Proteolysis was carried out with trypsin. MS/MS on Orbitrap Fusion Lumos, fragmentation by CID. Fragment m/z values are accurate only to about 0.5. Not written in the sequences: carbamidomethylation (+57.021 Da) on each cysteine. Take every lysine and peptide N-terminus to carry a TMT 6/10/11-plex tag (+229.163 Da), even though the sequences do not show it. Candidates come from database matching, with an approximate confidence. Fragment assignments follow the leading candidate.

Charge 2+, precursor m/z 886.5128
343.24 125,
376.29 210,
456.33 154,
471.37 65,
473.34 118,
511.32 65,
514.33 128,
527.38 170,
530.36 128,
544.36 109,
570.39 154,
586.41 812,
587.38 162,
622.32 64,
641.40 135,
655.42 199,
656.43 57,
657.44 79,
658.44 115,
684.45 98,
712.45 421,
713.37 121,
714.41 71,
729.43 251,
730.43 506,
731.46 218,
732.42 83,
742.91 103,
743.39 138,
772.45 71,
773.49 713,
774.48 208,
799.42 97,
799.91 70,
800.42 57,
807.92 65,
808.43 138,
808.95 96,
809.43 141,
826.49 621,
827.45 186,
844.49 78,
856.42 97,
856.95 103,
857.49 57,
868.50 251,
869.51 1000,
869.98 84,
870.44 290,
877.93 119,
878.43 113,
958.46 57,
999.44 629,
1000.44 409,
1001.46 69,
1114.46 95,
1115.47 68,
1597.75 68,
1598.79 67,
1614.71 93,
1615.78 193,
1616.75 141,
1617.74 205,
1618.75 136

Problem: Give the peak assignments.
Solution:
y4-H2O	511.32
b8²⁺	622.32
b2-NH3	641.40
b2	658.44
b10²⁺	742.91
b3	773.49
b3+i	774.48
b11²⁺	799.42
b4-H2O	826.49
b4	844.49
b5	958.46
y9	999.44
y9+i	1000.44
y10	1114.46
y10+i	1115.47
b11	1597.75
b11+i	1598.79

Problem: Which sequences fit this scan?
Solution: {"AKDANNGNLQLR": "very high, 99%"}

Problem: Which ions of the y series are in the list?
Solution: y9 and y10.

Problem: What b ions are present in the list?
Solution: b2, b3, b4, b5, b8, b10 and b11.